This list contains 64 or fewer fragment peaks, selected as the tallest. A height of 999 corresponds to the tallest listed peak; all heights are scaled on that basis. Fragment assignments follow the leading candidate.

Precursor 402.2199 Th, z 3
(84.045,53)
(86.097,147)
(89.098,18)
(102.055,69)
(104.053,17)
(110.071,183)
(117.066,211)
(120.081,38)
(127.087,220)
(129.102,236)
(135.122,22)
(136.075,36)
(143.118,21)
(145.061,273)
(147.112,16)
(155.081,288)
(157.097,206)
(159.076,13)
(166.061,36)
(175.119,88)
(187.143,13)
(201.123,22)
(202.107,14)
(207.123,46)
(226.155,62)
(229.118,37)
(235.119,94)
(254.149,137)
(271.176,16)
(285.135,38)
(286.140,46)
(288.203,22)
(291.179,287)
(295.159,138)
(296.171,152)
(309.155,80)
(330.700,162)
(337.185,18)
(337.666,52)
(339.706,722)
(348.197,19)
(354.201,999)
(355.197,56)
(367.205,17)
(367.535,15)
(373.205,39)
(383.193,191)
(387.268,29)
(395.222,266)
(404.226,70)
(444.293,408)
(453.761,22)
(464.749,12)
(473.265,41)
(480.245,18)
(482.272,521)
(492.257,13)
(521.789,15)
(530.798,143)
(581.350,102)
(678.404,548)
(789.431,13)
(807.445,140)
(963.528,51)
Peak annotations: 175.12 is y1 +R | 288.20 is y2 +L | 387.27 is y3 +V | 444.29 is y4 +G | 581.35 is y5 +H | 291.18 is y5(2+) | 678.40 is y6 +P | 339.71 is y6(2+) | 807.45 is y7 +E | 404.23 is y7(2+) | 453.76 is y8(2+) +V | 963.53 is y9 +G | 482.27 is y9(2+) | 530.80 is y10(2+) +P | 354.20 is y10(3+) | 145.06 is b2 +SG | 271.18 is y2-NH3 | 789.43 is y7-H2O | 395.22 is y7-H2O(2+) | 473.27 is y9-H2O(2+) | 521.79 is y10-H2O(2+) | 117.07 is a2 | 127.09 is GP-CO internal | 129.10 is GV-CO internal | 155.08 is GP internal | 157.10 is GV internal | 201.12 is VE-CO internal | 207.12 is PH-CO internal | 229.12 is VE internal | 235.12 is PH internal | 254.15 is PGV internal | 286.14 is GVE internal | 383.19 is PGVE internal | 480.25 is PGVEP internal | 84.05 is immonium E-H2O | 86.10 is immonium L/I | 102.06 is immonium E | 110.07 is immonium H
Possible peptides:
  SGPGVEPHGVLR, secure, 99%
PTMs: none
Monoisotopic mass: 1203.6360 Da
Taxon: Homo sapiens
Neutral mass: 1203.638 Da
Order not shown by the fragments: S1-G2

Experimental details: The biological material was derived from Homo sapiens. Steady-state SILAC comparison of autophagy-deficient (Atg5 knockout) and wild-type primary human fibroblasts. Heavy-labeled wild-type cells with vector were mixed 1:1 with unlabeled Atg5-/- cells from quiescent cultures, then fractionated and analyzed by LC-MS/MS. Recorded for this sample: run type: fraction series; material: primary fibroblasts, quiescent; genotype: mixed 1:1: Atg5 knockout and wild type with vector; method: SILAC 13C6 Arg/Lys heavy (wild type) vs light (Atg5-/-), high-pH fractionation, Q Exactive; silac mix: heavy wild type plus vector, light Atg5-/-; fraction: fraction 3. Dissociation method: HCD.